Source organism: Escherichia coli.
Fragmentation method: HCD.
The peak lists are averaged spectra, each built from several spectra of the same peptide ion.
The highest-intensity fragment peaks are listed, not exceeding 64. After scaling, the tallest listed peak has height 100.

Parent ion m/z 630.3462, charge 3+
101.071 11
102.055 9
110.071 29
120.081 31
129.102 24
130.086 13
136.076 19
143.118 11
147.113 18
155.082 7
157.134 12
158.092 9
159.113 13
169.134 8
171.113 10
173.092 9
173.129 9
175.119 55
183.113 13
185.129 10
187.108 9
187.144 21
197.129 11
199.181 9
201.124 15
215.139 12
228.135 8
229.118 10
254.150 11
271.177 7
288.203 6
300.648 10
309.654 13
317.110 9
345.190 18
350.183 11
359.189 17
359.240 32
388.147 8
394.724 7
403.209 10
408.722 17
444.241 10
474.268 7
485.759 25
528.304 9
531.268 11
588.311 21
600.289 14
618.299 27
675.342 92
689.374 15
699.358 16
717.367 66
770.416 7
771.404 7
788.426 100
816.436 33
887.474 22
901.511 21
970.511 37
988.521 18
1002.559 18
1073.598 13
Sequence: PPAHGASVVATILSNDALR
Estimated probability: 99%
PTMs: none
Elemental formula: C82H137N25O26
Intensity explained: 83%
Bond coverage: 14 of 18
Protein match: Aspartate aminotransferase (aspC, P00509)
Residues: 286-304
Order not fixed by the main ion series: P1-H4, G5-A6
Identified fragments: 788.426: y_7, 675.342: y_6, 717.367: b_8, 175.119: y_1, 970.511: b_11-18, 816.436: b_9, 359.240: y_3, 110.071: imm. H, 618.299: b_7, 485.759: b_11-18^2, 887.474: b_10, 588.311: y_5, 187.144: int TI-28, 901.511: y_8, 988.521: b_11, 1002.559: y_9, 408.722: b_9^2, 359.189: b_8^2, 699.358: b_8-18, 201.124: int LS, 689.374: a_8, 600.289: b_7-18, 159.113: int SV-28, 183.113: int LS-18, 1073.598: y_10, 309.654: b_7^2, 215.139: int TI, 157.134: int AL-28, 197.129: int TI-18, 350.183: b_8-18^2, 143.118: int VA-28, 531.268: b_6, 444.241: b_10^2, 403.209: b_4, 171.113: int VA, 300.648: b_7-18^2, 185.129: int AL, 158.092: y_1-17, 317.110: int SND, 187.108: int SV, 173.129: int LS-28, 173.092: int AT, 388.147: int SNDA, 271.177: y_2-17, 474.268: y_4, 155.082: int AT-18, 771.404: y_7-17, 770.416: y_7-18, 288.203: y_2